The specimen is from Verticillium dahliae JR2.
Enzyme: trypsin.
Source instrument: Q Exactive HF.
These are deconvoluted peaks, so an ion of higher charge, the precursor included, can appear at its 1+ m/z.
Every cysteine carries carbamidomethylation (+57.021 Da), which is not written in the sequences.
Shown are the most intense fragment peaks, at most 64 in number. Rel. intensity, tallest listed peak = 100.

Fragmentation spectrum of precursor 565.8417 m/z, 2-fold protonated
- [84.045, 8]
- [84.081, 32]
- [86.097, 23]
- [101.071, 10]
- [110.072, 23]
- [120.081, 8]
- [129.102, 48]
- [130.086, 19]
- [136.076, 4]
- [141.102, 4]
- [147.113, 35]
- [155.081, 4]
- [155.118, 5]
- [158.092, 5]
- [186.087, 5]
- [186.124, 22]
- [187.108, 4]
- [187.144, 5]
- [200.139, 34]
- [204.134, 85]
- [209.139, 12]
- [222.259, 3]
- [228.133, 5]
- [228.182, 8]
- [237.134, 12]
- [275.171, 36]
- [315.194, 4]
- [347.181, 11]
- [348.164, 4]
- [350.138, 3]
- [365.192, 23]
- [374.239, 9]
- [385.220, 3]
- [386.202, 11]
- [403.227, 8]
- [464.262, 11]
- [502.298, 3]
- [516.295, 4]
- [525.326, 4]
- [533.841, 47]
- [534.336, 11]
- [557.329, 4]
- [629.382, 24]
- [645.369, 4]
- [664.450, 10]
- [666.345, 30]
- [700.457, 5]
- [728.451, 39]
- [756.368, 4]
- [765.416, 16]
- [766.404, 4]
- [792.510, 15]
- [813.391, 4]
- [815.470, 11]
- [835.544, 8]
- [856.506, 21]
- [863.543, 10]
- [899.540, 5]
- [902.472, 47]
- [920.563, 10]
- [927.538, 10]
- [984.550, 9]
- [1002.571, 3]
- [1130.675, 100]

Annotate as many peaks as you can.
precursor (1130.675); y2 (204.134); y1-H2O (129.102); precursor-CH4SO^2 (533.841); b6 (728.451); y3 (275.171); y1 (147.113); K-NH3 immonium (84.081); b5 (629.382); L/I immonium (86.097); y2-H2O (186.124); b7 (856.506); y1-NH3 (130.086); b7-CH4SO (792.510); y4-NH3 (386.202); b6-CH4SO (664.450); Q immonium (101.071); b8 (927.538); b9-CH4SO (920.563); b8-CH4SO (863.543); Q-NH3 immonium (84.045); y4 (403.227); a2 (228.182); a6 (700.457); precursor-NH3^2 (557.329); b4 (516.295); y2-NH3 (187.108); b5^2 (315.194); y4-H2O (385.220); y5 (502.298)

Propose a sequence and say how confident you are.
1) RVM[+15.9949]LLVQAGK (0.99)